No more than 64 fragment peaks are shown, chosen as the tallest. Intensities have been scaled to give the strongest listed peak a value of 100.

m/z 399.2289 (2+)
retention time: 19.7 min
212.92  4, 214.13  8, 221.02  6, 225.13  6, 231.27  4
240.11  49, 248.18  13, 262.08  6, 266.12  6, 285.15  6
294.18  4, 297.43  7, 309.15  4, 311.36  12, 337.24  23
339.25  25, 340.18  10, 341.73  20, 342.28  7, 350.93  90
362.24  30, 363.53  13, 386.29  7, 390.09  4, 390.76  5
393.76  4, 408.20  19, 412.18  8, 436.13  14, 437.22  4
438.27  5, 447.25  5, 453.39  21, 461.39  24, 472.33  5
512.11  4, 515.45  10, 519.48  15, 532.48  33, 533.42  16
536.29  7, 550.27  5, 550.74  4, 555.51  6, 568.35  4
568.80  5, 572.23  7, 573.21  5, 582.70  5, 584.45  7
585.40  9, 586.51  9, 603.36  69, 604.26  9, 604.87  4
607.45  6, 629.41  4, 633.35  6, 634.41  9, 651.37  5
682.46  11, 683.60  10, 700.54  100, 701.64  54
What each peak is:
362.24  y3 +NTK
461.39  y4 +V
532.48  y5 +A
603.36  y6 +A
700.54  y7 +P
350.93  y7^2+
266.12  b3 +PPA
337.24  b4 +A
436.13  b5 +V
550.27  b6 +N
651.37  b7 +T
585.40  y6-18
682.46  y7-18
633.35  b7-18
634.41  b7-17
248.18  y2 or b3-18
437.22  b5 M+1
604.26  y6 M+1
701.64  y7 M+1
Candidate: PPAAVNTK (prob. 0.99)
Mods: none
Monoisotopic mass: 796.4443 Da
Error: -1.3 ppm
Matched intensity: 56%
Precursor neutral mass: 796.443 Da
Cleavage: one end was not made by the enzyme
Residues whose order the peaks leave open: none

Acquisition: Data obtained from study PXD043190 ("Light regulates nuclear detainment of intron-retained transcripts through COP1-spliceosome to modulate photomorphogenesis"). The sample was sourced from Arabidopsis thaliana. Recorded for this sample: genotype: DCS4 overexpression (Flag tag); treatment: immunoprecipitation bait DCS4 (Flag tag). The protein sample was treated with trypsin for digestion. The peptide ions were fragmented by HCD; the mass spectrometer was Orbitrap Fusion. Expect fragment mass errors of up to 0.5 m/z.